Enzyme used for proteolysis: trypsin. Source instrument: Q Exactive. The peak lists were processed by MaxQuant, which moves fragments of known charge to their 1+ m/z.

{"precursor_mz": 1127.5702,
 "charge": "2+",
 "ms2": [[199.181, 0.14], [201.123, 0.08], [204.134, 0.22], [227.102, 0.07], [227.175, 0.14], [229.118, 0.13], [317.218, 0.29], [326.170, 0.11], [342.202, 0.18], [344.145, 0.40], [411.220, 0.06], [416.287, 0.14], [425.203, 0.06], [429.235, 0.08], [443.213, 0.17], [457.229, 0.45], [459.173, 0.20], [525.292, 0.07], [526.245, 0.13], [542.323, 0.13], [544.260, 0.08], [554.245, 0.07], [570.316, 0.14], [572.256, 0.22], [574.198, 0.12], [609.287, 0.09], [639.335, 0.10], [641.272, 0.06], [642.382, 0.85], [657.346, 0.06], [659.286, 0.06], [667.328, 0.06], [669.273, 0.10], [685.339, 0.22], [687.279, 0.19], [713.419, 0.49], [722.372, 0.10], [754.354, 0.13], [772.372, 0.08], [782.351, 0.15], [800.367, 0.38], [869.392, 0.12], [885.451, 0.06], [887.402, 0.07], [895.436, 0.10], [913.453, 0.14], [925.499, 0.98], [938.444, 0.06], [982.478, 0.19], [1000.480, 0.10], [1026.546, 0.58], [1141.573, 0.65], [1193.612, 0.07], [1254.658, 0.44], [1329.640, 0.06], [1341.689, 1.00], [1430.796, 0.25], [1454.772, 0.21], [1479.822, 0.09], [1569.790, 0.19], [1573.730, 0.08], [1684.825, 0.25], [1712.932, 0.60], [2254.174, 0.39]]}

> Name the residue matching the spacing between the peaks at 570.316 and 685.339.
Peak-to-peak difference 115.023; matches aspartate (D), residue mass 115.027.

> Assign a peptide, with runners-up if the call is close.
  LLDDLDDLSLDTPDAPEVLGK - very high

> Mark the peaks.
204.134,y2
317.218,y3
416.287,y4
642.382,y6
713.419,y7
925.499,y9
1026.546,y10
1141.573,y11
1254.658,y12
1341.689,y13
1454.772,y14
1569.790,y15
1684.825,y16
227.175,b2
342.202,b3
457.229,b4
570.316,b5
685.339,b6
800.367,b7
913.453,b8
1000.480,b9
1329.640,b12
667.328,b6-H2O
782.351,b7-H2O
895.436,b8-H2O
982.478,b9-H2O
199.181,a2
429.235,a4
657.346,a6
772.372,a7
885.451,a8
201.123,internal LS
227.102,internal PE
229.118,internal LD
326.170,internal PEV
344.145,internal LDD
459.173,internal DDLD
609.287,internal PDAPEV

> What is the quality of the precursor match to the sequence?
Compared with the calculated m/z (1127.5705), the error amounts to -0.2 ppm.

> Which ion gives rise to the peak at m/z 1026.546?
Assignment for m/z 1026.546: y10, i.e. the last 10 residues (TPDAPEVLGK), charge 1+.

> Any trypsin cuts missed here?
Zero.